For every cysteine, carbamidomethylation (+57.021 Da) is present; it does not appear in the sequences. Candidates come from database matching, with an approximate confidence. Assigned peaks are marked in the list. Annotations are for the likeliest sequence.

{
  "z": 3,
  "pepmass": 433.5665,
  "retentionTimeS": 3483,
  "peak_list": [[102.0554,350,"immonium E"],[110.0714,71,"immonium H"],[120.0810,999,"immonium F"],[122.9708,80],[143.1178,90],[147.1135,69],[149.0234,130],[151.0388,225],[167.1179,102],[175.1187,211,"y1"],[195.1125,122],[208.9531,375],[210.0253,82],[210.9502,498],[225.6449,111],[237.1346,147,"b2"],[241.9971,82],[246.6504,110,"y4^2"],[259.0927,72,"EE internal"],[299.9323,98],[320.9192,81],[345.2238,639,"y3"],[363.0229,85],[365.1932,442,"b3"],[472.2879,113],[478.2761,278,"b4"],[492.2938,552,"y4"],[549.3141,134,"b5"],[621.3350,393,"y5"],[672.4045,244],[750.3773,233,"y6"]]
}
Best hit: VHQLAEEFGLR [firm, 99%]
Modified residues: none
Monoisotopic mass: 1297.6779 Da
Matched intensity: 64%
Backbone bonds with an ion: 8 of 10
From protein: DNA-binding protein SMUBP-2 (Ighmbp2, P40694)
Protein positions: 756-766
Observed mass: 1297.678 Da

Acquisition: The sample material stems from Mus musculus. The study seeks RNA-binding proteins that prefer m6A-modified RNA, using a biotinylated RNA bait from a known m6A site in the Dlg4 (PSD-95) mRNA 3'-UTR. Lysates of a mouse hippocampal cell line were pulled down with m6A-RNA, unmodified A-RNA or no RNA, and the eluates were compared by proteomics. Sample conditions: strain: mHippoE-2; material: hippocampal cell line lysate; extract: RNA pulldown, streptavidin-agarose, biotin elution. The sample was digested using trypsin. The mass spectrometer used for acquisition was Q Exactive HF.